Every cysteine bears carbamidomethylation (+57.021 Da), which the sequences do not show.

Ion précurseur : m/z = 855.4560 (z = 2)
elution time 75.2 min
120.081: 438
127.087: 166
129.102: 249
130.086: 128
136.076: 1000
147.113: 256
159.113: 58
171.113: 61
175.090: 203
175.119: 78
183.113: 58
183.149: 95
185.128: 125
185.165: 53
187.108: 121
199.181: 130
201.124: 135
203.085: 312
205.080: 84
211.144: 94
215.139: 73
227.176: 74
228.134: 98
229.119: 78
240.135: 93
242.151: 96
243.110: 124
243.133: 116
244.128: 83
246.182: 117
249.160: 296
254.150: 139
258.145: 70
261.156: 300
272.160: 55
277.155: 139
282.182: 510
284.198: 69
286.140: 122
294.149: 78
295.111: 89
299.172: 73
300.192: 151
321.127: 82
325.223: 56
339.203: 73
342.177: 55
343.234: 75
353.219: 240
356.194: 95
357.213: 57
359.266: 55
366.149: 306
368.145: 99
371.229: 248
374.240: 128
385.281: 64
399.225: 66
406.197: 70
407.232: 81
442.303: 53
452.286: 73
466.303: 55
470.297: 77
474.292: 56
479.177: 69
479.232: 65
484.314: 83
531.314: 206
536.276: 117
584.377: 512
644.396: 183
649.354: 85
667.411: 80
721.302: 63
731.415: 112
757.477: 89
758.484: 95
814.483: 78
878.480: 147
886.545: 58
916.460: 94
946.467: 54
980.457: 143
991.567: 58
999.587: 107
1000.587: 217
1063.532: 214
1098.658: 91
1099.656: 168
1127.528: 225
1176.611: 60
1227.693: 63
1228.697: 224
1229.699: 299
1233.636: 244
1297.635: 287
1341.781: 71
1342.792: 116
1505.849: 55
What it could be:
* VSLIGIFSDEIELM[Oxidation]K [99%]
Mods: oxidation on M14
Elemental formula: C77H128N16O25S
Theoretical neutral mass: 1708.8957 Da
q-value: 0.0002
Order not shown by the fragments: V1-S2, S8-E10
Assigned peaks: 120.081 immonium F, 129.102 y1-H2O, 130.086 y1-NH3, 147.113 y1, 159.113 a2, 187.108 b2, 282.182 b3-H2O, 284.198 internal LIG, 294.149 y2, 300.192 b3, 343.234 y3-CH4SO, 371.229 internal SLIG, 407.232 y3, 442.303 a5, 452.286 b5-H2O, 470.297 b5, 479.177 internal FSDE, 536.276 y4, 649.354 y5, 916.460 y8-CH4SO, 980.457 y8, 1063.532 y9-CH4SO, 1127.528 y9, 1176.611 y10-CH4SO, 1233.636 y11-CH4SO, 1297.635 y11

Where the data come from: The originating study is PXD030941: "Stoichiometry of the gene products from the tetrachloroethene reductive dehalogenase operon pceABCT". The analysed material came from Dehalobacter restrictus. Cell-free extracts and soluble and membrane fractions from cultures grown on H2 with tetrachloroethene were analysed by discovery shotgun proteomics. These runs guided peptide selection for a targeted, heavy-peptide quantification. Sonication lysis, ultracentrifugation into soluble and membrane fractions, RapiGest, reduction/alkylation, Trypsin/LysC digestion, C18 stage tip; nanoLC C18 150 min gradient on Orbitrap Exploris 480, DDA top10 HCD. Proteolytic enzyme: trypsin. MS2 spectra: HCD, acquired on Orbitrap Exploris 480.